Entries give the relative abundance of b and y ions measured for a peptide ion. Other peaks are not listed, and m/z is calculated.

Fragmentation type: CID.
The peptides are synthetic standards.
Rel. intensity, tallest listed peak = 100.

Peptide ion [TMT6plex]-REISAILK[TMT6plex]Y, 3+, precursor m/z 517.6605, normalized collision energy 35
182.081|5.1% = y1
193.639|5.1% = b1^2
258.161|15.4% = b2^2
314.703|5.1% = b3^2
326.715|2.6% = y3^2
358.219|18.0% = b4^2
386.271|15.4% = b1
393.737|61.6% = b5^2
450.279|94.9% = b6^2
462.292|5.1% = y6^2
506.821|79.5% = b7^2
539.339|84.7% = y2
628.398|5.1% = b3
652.423|100.0% = y3
685.450|20.5% = b8^2
715.430|2.6% = b4
765.507|15.4% = y4
786.467|23.1% = b5
836.544|7.7% = y5
899.551|20.5% = b6
923.576|2.6% = y6
1012.635|2.6% = b7
1036.660|5.1% = y7

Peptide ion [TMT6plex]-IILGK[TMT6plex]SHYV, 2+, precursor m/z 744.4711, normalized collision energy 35
343.254|30.0% = b1
418.208|2.0% = y3
456.338|17.0% = b2
492.355|6.0% = b5^2
505.241|2.0% = y4
516.806|1.0% = y7^2
535.871|6.0% = b6^2
569.422|15.0% = b3
573.348|6.0% = y8^2
604.400|65.0% = b7^2
626.444|4.0% = b4
685.932|100.0% = b8^2
862.498|4.0% = y5
919.520|25.0% = y6
983.702|6.0% = b5
1032.604|20.0% = y7
1070.734|4.0% = b6
1145.688|25.0% = y8

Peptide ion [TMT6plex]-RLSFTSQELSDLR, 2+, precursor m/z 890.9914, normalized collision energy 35
288.203|38.0% = y2
386.271|3.0% = b1
474.243|1.0% = y8^2
589.822|5.0% = b8^2
603.346|9.0% = y5
646.364|4.0% = b9^2
733.456|3.0% = b4
747.393|21.0% = b11^2
803.936|10.0% = b12^2
834.503|2.0% = b5
860.447|5.0% = y7
947.479|2.0% = y8
1048.527|2.0% = y9
1049.594|3.0% = b7
1178.637|10.0% = b8
1195.595|2.0% = y10
1282.627|4.0% = y11
1291.721|2.0% = b9
1378.753|2.0% = b10
1395.711|10.0% = y12
1493.780|100.0% = b11
1606.864|6.0% = b12

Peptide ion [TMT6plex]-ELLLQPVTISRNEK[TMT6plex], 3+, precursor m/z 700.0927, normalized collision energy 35
359.213|35.3% = b1
376.276|21.6% = y1
388.235|2.0% = y4^2
431.751|3.9% = y5^2
472.297|41.2% = b2
488.293|5.9% = y6^2
505.318|9.8% = y2
538.817|7.8% = y7^2
585.381|92.1% = b3
619.361|27.4% = y3
636.877|45.1% = y9^2
740.458|21.6% = b11^2
757.449|62.7% = y11^2
775.462|2.0% = y4
797.480|7.8% = b12^2
813.991|33.3% = y12^2
826.524|90.2% = b5
862.494|51.0% = y5
870.533|100.0% = y13^2
975.578|5.9% = y6
1022.645|7.8% = b7
1076.626|9.8% = y7
1123.692|3.9% = b8
1175.695|2.0% = y8
1272.747|29.4% = y9
1400.806|3.9% = y10

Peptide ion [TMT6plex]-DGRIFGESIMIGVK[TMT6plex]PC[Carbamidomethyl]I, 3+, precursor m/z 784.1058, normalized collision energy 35
279.664|2.0% = b3^2
292.133|3.0% = y2
345.197|21.0% = b1
373.725|1.0% = y4^2
389.185|19.0% = y3
438.250|2.0% = b6^2
451.770|2.0% = y6^2
502.772|15.0% = b7^2
508.312|2.0% = y7^2
546.288|19.0% = b8^2
558.320|3.0% = b3
573.832|2.0% = y8^2
602.830|19.0% = b9^2
630.375|6.0% = y9^2
668.350|93.0% = b10^2
671.404|3.0% = b4
673.891|3.0% = y10^2
724.892|44.0% = b11^2
738.412|9.0% = y11^2
746.443|80.0% = y4
753.403|47.0% = b12^2
766.923|18.0% = y12^2
802.937|16.0% = b13^2
818.472|3.0% = b5
840.457|5.0% = y13^2
845.512|9.0% = y5
875.494|6.0% = b6
896.999|2.0% = y14^2
902.533|54.0% = y6
975.049|4.0% = y15^2
981.566|100.0% = b14^2
1003.560|20.0% = y16^2
1004.536|42.0% = b7
1015.617|19.0% = y7
1091.568|3.0% = b8
1110.108|4.0% = b16^2
1146.658|6.0% = y8
1204.652|5.0% = b9
1259.742|2.0% = y9
1335.693|6.0% = b10
1346.774|4.0% = y10
1448.777|3.0% = b11
1505.798|2.0% = b12

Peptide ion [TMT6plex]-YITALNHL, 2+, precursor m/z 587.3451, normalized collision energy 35
269.161|19.0% = y2
383.204|9.0% = y3
393.234|5.0% = b1
496.288|3.0% = y4
506.318|7.0% = b2
521.798|89.0% = b7^2
567.325|4.0% = y5
607.365|5.0% = b3
668.373|3.0% = y6
678.402|20.0% = b4
781.457|2.0% = y7
791.486|33.0% = b5
905.529|100.0% = b6
1042.588|1.0% = b7

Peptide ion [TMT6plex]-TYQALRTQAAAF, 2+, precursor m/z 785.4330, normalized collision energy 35
331.218|7.0% = b1
481.785|7.0% = b6^2
494.281|7.0% = b2
532.309|3.0% = b7^2
596.338|13.0% = b8^2
622.340|14.0% = b3
631.856|44.0% = b9^2
667.375|99.0% = b10^2
693.377|20.0% = b4
702.893|100.0% = b11^2
764.405|15.0% = y7
806.461|15.0% = b5
877.489|7.0% = y8
948.526|11.0% = y9
962.562|5.0% = b6
1063.610|2.0% = b7
1076.585|10.0% = y10
1191.668|3.0% = b8
1239.648|14.0% = y11
1262.705|2.0% = b9
1333.743|2.0% = b10

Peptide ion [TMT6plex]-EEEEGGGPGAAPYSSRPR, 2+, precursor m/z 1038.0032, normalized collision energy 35
359.213|16.0% = b1
488.255|41.0% = b2
515.305|2.0% = y4
579.804|4.0% = y11^2
602.337|7.0% = y5
608.315|3.0% = y12^2
617.298|57.0% = b3
665.337|29.0% = y14^2
729.858|19.0% = y15^2
746.341|77.0% = b4
765.400|5.0% = y6
794.379|38.0% = y16^2
803.362|24.0% = b5
858.900|100.0% = y17^2
860.383|29.0% = b6
862.453|27.0% = y7
902.421|16.0% = b16^2
917.405|49.0% = b7
933.490|14.0% = y8
950.947|55.0% = b17^2
1004.527|6.0% = y9
1014.458|14.0% = b8
1071.479|11.0% = b9
1142.516|41.0% = b10
1158.601|17.0% = y11
1213.553|62.0% = b11
1215.623|19.0% = y12
1272.644|3.0% = y13
1310.606|9.0% = b12
1329.666|54.0% = y14
1458.708|21.0% = y15
1473.670|7.0% = b13
1560.702|5.0% = b14
1587.751|4.0% = y16
1647.734|2.0% = b15
1803.835|13.0% = b16
1900.887|3.0% = b17